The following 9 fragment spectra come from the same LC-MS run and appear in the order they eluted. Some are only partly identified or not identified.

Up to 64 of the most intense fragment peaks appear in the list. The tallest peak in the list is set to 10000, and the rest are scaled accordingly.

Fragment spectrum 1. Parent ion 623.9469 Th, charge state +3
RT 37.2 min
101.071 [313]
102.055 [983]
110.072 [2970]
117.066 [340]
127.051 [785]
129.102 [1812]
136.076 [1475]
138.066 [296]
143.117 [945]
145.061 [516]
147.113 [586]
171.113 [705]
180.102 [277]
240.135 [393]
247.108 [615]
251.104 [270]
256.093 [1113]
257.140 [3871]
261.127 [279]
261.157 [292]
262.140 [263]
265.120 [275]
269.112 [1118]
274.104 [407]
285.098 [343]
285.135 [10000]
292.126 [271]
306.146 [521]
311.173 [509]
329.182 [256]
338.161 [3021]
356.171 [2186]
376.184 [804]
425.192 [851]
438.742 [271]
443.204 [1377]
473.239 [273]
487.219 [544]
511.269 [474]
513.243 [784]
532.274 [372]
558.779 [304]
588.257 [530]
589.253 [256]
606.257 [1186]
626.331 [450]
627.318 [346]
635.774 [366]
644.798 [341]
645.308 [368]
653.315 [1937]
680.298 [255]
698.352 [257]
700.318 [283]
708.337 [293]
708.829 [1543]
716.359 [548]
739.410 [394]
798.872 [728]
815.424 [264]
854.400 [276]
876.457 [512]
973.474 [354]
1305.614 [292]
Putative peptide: GSEYQGDQEHIIHNDK
Chance of being right: 99%
Not ruled out: none
Formula: C78H116N24O30 | Bond coverage: 10 of 15
Annotation: y1 +K at 147.113 | y2 +D at 262.140 | y3 +N at 376.184 | y4 +H at 513.243 | y5 +I at 626.331 | y6 +I at 739.410 | y7++ +H at 438.742 | y11 at 1305.614 | y11++ at 653.315 | y13++ +YQ at 798.872 | b2 +GS at 145.061 | b3 +E at 274.104 | y1-H2O at 129.102 | y9-NH3++ at 558.779 | y11-NH3++ at 644.798 | y12-H2O++ at 708.337 | y12-NH3++ at 708.829 | y14-H2O++ at 854.400 | b2-H2O at 127.051 | b3-H2O at 256.093 | a2 at 117.066 | imm Q at 101.071 | imm E at 102.055 | imm H at 110.072 | imm Y at 136.076

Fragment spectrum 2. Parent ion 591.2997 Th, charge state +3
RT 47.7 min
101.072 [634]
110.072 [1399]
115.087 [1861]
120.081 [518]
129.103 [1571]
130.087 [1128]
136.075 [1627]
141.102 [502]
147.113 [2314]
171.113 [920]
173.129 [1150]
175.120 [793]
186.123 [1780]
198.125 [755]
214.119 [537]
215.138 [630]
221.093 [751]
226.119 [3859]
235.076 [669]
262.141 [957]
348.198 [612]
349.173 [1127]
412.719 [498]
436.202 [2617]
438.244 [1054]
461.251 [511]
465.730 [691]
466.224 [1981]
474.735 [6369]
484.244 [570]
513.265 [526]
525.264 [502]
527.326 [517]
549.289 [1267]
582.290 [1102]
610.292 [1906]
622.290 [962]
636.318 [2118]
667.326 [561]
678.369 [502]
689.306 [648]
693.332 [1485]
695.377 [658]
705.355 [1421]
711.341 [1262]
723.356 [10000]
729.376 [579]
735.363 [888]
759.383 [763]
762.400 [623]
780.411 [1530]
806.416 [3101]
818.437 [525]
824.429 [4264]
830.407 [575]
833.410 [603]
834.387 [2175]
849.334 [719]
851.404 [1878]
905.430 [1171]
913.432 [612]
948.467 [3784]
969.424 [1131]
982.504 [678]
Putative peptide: IGGTHSGLTPQSSISSDK
Chance of being right: 90%
Not ruled out: IGGTHSGTLPQSSISSDK 10%
Formula: C73H122N22O29 | Bond coverage: 11 of 17
Annotation (best match): y1 +K at 147.113 | y2 +D at 262.141 | y3 +S at 349.173 | y4 +S at 436.202 | y5 +I at 549.289 | y6 +S at 636.318 | y7 +S at 723.356 | y8 +Q at 851.404 | y9 +P at 948.467 | y9++ at 474.735 | b2 +IG at 171.113 | b7 at 610.292 | b9 +LT at 824.429 | b9++ at 412.719 | b10++ +P at 461.251 | b11++ +Q at 525.264 | y1-H2O at 129.103 | y1-NH3 at 130.087 | y8-H2O at 833.410 | y8-NH3 at 834.387 | y9-H2O++ at 465.730 | y9-NH3++ at 466.224 | b8-H2O at 705.355 | b9-H2O at 806.416 | PQ-CO internal at 198.125 | LT internal at 215.138 | PQ internal at 226.119 | PQSSI internal at 513.265 | imm Q at 101.072 | imm H at 110.072

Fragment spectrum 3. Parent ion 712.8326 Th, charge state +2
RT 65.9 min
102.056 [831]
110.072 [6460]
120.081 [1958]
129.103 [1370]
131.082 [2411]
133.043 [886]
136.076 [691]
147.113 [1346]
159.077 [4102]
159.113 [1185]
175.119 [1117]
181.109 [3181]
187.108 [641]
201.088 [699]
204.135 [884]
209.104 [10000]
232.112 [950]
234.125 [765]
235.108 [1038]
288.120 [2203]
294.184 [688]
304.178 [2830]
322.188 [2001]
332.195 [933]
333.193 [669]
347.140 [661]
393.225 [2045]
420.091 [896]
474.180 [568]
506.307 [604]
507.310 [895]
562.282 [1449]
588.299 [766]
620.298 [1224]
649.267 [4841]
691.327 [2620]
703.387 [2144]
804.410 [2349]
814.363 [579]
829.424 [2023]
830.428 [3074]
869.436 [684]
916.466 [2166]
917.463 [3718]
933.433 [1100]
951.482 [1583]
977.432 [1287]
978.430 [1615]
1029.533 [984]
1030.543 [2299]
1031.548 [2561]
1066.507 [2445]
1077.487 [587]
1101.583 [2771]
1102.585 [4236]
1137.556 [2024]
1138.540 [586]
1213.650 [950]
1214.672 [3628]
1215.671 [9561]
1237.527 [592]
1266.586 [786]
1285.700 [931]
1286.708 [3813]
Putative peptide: SAEADFIETEQGK
Chance of being right: 99%
Not ruled out: none
Formula: C60H93N15O25 | Bond coverage: 10 of 12
Annotation: y1 +K at 147.113 | y2 +G at 204.135 | y3 +Q at 332.195 | y5 +TE at 562.282 | y6 +E at 691.327 | y7 +I at 804.410 | y8 +F at 951.482 | y9 +D at 1066.507 | y10 +A at 1137.556 | y11 +E at 1266.586 | b2 +SA at 159.077 | b3 +E at 288.120 | b5 +AD at 474.180 | y1-H2O at 129.103 | y2-NH3 at 187.108 | a2 at 131.082 | imm E at 102.056 | imm F at 120.081

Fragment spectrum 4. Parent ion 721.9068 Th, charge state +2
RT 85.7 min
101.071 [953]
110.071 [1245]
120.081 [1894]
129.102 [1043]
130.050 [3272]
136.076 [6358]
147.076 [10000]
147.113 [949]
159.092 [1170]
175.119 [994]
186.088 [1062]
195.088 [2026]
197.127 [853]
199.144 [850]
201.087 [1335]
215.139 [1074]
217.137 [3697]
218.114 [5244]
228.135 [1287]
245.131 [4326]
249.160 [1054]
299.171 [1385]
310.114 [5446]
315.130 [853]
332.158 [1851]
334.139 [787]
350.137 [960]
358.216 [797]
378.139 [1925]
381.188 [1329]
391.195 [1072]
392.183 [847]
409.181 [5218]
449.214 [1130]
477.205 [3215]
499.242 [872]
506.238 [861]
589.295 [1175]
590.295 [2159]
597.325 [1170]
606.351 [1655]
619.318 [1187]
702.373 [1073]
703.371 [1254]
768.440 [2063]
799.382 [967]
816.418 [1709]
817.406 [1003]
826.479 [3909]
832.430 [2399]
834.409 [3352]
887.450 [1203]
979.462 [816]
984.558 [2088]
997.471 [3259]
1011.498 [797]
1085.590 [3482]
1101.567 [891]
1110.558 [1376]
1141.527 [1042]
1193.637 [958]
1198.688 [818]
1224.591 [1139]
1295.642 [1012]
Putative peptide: MLITGTPLQNNIK
Chance of being right: 90%
Not ruled out: none
Formula: C63H111N17O19S | Bond coverage: 5 of 12
Annotation: y1 +K at 147.113 | y7 at 826.479 | y9 +GT at 984.558 | y10 +T at 1085.590 | y11 +I at 1198.688 | b2 +ML at 245.131 | b3 +I at 358.216 | y1-H2O at 129.102 | a2 at 217.137 | imm Q at 101.071

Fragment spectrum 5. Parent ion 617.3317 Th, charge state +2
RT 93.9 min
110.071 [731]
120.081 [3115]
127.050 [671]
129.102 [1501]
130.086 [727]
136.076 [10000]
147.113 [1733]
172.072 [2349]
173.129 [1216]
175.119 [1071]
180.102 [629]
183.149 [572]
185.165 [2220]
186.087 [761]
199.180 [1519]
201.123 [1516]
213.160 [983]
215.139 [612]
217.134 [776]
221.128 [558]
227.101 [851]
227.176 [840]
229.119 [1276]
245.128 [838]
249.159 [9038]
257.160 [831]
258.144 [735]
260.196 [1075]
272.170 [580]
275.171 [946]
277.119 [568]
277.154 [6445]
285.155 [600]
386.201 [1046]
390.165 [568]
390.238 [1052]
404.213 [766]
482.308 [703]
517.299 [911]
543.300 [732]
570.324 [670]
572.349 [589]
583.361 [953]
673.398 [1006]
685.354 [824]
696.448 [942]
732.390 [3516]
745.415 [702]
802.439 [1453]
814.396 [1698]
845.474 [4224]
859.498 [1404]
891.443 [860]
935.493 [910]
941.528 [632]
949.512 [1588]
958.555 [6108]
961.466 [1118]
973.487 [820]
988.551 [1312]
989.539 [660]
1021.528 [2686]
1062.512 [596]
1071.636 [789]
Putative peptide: GNIFETAIVGGR
Chance of being right: 90%
Not ruled out: none
Formula: C54H88N16O17 | Bond coverage: 6 of 11
Annotation: y1 +R at 175.119 | y6 at 572.349 | y7 +T at 673.398 | y8 +E at 802.439 | y9 +F at 949.512 | b2 +GN at 172.072 | b3 +I at 285.155 | a3 at 257.160 | imm F at 120.081
Likely co-fragmented peptide: GNTFEDFYLK, charge 2, m/z 617.29; its peaks: y1 at 147.113 | y2 at 260.196 | y4 at 570.324 | y5 at 685.354 | y6 at 814.396 | y7 at 961.466 | y8 at 1062.512

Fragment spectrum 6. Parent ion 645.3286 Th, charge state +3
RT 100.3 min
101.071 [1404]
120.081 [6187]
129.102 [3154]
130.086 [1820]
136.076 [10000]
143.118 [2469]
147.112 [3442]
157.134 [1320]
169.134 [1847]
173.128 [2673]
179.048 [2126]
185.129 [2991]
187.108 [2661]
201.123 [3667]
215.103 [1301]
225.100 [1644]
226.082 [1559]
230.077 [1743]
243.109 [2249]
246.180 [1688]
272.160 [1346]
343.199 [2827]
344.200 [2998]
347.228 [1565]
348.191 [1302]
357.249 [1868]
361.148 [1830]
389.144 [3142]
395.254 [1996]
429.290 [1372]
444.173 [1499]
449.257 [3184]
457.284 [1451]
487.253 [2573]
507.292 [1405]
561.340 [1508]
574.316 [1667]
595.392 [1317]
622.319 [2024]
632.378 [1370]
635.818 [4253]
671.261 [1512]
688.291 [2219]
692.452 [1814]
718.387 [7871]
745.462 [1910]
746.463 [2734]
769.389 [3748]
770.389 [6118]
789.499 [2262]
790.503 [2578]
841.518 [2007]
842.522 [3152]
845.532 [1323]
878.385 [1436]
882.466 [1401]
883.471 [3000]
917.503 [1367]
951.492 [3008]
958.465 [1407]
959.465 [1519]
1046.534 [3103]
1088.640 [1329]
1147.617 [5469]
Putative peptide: SDANSNVVPVGC[Carbamidomethyl]LYTPLK
Chance of being right: 90%
Not ruled out: none
Formula: C84H136N22O28S | Bond coverage: 5 of 17
Annotation: y1 +K at 147.112 | y3 +PL at 357.249 | y8 at 951.492 | y10 +PV at 1147.617 | y10++ at 574.316 | b7 at 688.291 | y1-H2O at 129.102 | y1-NH3 at 130.086 | b7-NH3 at 671.261 | imm Y at 136.076
Likely co-fragmented peptide: QNYLFDNFVK, charge 2, m/z 644.32; its peaks: b2 at 243.109 | y2 at 246.180 | y4 at 507.292 | y5 at 622.319 | y6 at 769.389 | y7 at 882.466

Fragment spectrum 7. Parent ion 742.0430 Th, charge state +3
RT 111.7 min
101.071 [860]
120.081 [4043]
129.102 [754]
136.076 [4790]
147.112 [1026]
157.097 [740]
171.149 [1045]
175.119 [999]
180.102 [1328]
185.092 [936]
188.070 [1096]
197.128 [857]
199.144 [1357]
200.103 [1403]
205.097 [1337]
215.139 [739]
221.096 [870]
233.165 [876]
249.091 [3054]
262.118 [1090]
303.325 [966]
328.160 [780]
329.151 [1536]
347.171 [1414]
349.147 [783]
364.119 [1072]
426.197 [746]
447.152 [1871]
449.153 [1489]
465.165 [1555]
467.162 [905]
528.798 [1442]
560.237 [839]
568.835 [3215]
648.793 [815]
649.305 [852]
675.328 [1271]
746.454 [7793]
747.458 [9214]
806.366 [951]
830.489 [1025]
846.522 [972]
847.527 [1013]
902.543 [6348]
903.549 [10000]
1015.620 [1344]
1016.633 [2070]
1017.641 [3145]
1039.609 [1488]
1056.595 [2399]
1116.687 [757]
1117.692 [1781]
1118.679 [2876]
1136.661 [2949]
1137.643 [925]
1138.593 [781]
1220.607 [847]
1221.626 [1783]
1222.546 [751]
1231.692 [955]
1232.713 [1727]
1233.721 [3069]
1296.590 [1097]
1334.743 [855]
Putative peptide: FSLNTEYQANPETELINLK
Chance of being right: 60%
Not ruled out: none of these 40%
Annotation: y1 +K at 147.112 | y7 at 830.489 | y9 +PE at 1056.595 | y9++ at 528.798 | y1-H2O at 129.102 | imm Q at 101.071 | imm F at 120.081 | imm Y at 136.076

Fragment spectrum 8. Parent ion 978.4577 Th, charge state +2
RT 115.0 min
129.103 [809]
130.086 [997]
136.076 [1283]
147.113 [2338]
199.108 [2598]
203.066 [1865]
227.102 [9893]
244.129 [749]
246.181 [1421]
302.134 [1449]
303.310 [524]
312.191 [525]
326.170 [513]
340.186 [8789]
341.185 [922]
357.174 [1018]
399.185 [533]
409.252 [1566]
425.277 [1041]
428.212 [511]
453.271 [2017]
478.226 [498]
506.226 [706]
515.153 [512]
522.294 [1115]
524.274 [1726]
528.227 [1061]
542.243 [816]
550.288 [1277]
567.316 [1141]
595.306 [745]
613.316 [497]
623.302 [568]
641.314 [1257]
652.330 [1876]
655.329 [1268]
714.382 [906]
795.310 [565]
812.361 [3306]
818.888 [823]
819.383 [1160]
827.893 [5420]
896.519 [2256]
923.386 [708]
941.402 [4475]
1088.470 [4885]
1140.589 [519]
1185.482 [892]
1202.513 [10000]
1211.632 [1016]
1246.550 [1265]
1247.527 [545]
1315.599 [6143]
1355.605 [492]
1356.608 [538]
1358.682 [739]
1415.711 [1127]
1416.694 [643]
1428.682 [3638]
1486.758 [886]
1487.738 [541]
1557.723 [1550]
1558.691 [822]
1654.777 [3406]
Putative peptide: SDVPELLNFEC[Carbamidomethyl]GADYVK
Chance of being right: 99%
Not ruled out: none
Formula: C86H130N20O30S | Bond coverage: 14 of 16
Annotation: y1 +K at 147.113 | y2 +V at 246.181 | y4 +DY at 524.274 | y5 +A at 595.306 | y6 +G at 652.330 | y7 +C[Carbamidomethyl] at 812.361 | y8 +E at 941.402 | y9 +F at 1088.470 | y10 +N at 1202.513 | y11 +L at 1315.599 | y12 +L at 1428.682 | y13 +E at 1557.723 | y14 +P at 1654.777 | y14++ at 827.893 | b2 +SD at 203.066 | b3 +V at 302.134 | b4 +P at 399.185 | b5 +E at 528.227 | b6 +L at 641.314 | y1-H2O at 129.103 | y1-NH3 at 130.086 | y8-H2O at 923.386 | y10-NH3 at 1185.482 | y14-H2O++ at 818.888 | y14-NH3++ at 819.383 | b6-H2O at 623.302 | a6 at 613.316 | PE-CO internal at 199.108 | PE internal at 227.102 | VPE internal at 326.170 | PEL internal at 340.186 | PELL internal at 453.271 | PELLN internal at 567.316 | PELLNF internal at 714.382 | imm Y at 136.076

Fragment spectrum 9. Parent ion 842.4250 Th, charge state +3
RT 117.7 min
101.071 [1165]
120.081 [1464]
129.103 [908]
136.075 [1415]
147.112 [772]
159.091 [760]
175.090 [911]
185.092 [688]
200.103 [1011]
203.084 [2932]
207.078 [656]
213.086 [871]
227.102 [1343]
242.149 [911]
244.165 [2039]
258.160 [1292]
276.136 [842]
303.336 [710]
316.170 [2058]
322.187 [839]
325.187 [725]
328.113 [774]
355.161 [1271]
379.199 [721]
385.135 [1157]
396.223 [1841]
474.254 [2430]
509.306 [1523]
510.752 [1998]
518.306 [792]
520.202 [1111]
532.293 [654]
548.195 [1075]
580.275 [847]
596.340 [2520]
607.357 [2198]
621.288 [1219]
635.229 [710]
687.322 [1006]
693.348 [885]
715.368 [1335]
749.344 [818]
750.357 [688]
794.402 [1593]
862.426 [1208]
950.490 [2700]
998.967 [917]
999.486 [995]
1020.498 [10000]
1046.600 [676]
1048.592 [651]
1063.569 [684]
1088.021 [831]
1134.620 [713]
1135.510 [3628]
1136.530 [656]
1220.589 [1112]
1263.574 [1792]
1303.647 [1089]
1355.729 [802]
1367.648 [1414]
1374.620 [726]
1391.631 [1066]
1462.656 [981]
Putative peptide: NPLALSPEQLAQQDPETLEEFR
Chance of being right: 99%
Not ruled out: none
Formula: C110H173N29O39 | Bond coverage: 14 of 21
Annotation: y2 +FR at 322.187 | y4 +EE at 580.275 | y5 +L at 693.348 | y6 +T at 794.402 | y8 +PE at 1020.498 | y8++ at 510.752 | y9 +D at 1135.510 | y10 +Q at 1263.574 | y11 +Q at 1391.631 | y12 +A at 1462.656 | b3 +NPL at 325.187 | b4 +A at 396.223 | b5 +L at 509.306 | b6 +S at 596.340 | b9 +PEQ at 950.490 | b10 +L at 1063.569 | b11 +A at 1134.620 | y11-NH3 at 1374.620 | y11-H2O++ at 687.322 | b4-NH3 at 379.199 | SP internal at 185.092 | AQ internal at 200.103 | DP internal at 213.086 | PE internal at 227.102 | QL internal at 242.149 | PEQ internal at 355.161 | imm Q at 101.071 | imm F at 120.081

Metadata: Proteolytic enzyme: trypsin. Fragmentation = HCD.